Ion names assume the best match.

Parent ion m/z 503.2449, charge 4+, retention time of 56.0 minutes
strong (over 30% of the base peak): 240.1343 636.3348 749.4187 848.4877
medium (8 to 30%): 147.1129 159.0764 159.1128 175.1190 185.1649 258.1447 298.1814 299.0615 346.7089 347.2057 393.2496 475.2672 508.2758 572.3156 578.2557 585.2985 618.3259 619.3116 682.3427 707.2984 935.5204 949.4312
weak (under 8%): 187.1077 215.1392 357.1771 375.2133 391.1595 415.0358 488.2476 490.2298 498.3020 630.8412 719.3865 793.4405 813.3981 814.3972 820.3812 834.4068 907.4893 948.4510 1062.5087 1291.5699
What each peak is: 175.12 [y1], 347.21 [y3], 475.27 [y4], 572.32 [y5], 578.26 [b4], 707.30 [b5], 719.39 [y6], 820.38 [b6], 834.41 [y7], 948.45 [y8], 949.43 [b7], 1062.51 [b8], 1291.57 [b10]
Call: RYEEELEINDFPQTAR (0.99)
Modified residues: none; Chemical formula: C87H132N24O31; Calculated mass: 2008.9490 Da; Intensity explained: 17%; Bond coverage: 11 of 15; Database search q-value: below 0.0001; Measured neutral mass: 2008.950 Da; Order taken from the database: R1-E4, T14-A15
Further peaks fit a co-eluting peptide: ASVIQDFVK (2+), giving 147.11 [y1], 159.08 [b2], 258.14 [b3], 393.25 [y3], 508.28 [y4], 636.33 [y5], 749.42 [y6], 848.49 [y7], 935.52 [y8]

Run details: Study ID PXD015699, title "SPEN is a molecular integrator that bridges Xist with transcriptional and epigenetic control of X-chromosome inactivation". Organism: Mus musculus. The sample: material: nuclear extract; extract: GFP-trap immunoprecipitate. Peptides were generated by digestion with trypsin. The peptide ions were fragmented by HCD; the mass spectrometer was Q Exactive HF-X.